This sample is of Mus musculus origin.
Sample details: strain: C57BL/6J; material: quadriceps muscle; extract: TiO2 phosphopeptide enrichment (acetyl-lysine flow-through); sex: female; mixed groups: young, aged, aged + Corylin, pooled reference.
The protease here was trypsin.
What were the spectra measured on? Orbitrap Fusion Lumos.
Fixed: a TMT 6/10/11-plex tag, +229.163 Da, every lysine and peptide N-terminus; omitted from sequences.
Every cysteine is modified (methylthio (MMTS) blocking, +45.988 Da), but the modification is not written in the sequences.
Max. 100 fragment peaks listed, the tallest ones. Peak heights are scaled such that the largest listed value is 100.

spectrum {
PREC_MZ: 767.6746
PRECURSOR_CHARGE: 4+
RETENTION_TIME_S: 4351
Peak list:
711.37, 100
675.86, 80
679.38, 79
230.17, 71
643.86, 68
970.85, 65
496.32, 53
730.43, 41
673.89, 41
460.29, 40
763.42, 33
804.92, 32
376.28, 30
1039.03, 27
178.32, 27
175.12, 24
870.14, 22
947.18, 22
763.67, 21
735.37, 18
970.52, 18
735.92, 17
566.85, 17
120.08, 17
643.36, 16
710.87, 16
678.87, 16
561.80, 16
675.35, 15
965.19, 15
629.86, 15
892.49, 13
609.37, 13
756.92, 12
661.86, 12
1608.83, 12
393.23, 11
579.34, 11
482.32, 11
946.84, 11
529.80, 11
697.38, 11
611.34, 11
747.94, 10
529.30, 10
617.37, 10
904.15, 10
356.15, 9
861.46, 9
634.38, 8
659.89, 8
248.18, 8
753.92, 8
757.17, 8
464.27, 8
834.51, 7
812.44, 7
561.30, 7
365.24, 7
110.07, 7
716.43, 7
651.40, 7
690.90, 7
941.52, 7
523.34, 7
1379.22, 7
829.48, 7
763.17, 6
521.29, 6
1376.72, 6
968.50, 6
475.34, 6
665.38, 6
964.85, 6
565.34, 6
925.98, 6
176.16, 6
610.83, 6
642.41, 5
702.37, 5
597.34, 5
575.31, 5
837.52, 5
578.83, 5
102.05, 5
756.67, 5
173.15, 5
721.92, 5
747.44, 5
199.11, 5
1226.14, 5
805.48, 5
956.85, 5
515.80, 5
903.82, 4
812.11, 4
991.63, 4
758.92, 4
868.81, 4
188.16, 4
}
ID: YAGLKPEELPTCESLKDTIAR, confident, 99%
Error: -0.3 ppm; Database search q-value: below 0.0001; Taxon: Mus musculus; Measured neutral mass: 3066.669 Da
Assignments:
175.12,y1
460.29,y4
575.31,y5
566.85,y8^2+
1608.83,y12
804.92,y12^2+
861.46,y13^2+
925.98,y14^2+
1039.03,y16^2+
812.11,y17^3+
868.81,y19^3+
892.49,y20^3+
393.23,b1
464.27,b2
521.29,b3
634.38,b4
991.63,b5
496.32,b5^2+
609.37,b7^2+
673.89,b8^2+
730.43,b9^2+
829.48,b11^2+
968.50,b13^2+
870.14,b17^3+
903.82,b18^3+
941.52,b19^3+
965.19,b20^3+
665.38,b8-NH3^2+
721.92,b9-NH3^2+
365.24,a1
763.17,prec-H2O^4+
763.42,prec-NH3^4+
356.15,internal PEE
102.05,imm E
230.17,intact tag
763.67,prec-NH3^4+ iso1
812.44,y17^3+ iso1
904.15,b18^3+ iso1